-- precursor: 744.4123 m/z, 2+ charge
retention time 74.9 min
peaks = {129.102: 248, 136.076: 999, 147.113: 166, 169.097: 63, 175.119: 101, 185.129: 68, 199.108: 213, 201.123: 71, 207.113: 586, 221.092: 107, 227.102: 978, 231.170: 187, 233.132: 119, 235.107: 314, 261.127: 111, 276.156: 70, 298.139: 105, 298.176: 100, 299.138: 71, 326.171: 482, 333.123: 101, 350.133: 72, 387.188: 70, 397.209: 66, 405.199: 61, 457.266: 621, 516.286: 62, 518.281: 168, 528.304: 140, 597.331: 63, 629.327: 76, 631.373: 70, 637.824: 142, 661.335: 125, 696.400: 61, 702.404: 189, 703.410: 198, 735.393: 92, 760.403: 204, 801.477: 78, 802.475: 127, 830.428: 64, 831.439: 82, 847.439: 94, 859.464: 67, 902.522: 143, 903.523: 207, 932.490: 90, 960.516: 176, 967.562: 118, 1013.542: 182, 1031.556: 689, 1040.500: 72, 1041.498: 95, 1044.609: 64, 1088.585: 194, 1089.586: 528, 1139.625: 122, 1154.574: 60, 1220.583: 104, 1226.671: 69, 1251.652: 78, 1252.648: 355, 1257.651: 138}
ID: ATNM[+15.9949]KVVSLAPEVL [probable]
Mods: oxidation on M4; Formula: C65H114N16O21S; Intensity explained: 30%; Precursor neutral mass: 1486.810 Da; Order not fixed by the main ion series: A1-V6, P11-E12, V13-L14
Peak annotations: {"231.170": "y2", "457.266": "y4", "528.304": "y5", "661.335": "b6", "760.403": "b7", "847.439": "b8", "960.516": "b9", "1031.556": "b10", "516.286": "b10 2+", "1257.651": "b12", "629.327": "b12 2+", "696.400": "b7-CH4SO", "967.562": "b10-CH4SO", "1013.542": "b10-H2O", "298.139": "int. APE", "326.171": "int. PEV", "397.209": "int. APEV"}
Probably co-isolated: AYYGETVAILEEK, 2+, precursor 743.37. Ions: y1 147.113, b2 235.107, y2 276.156, y3 405.199, y4 518.281, y6 702.404, y7 801.477, y8 902.522, y10 1088.585, y11 1251.652

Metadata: The proteins had been digested by trypsin. Peptides were fragmented with HCD and the spectra were recorded on Orbitrap Exploris 480.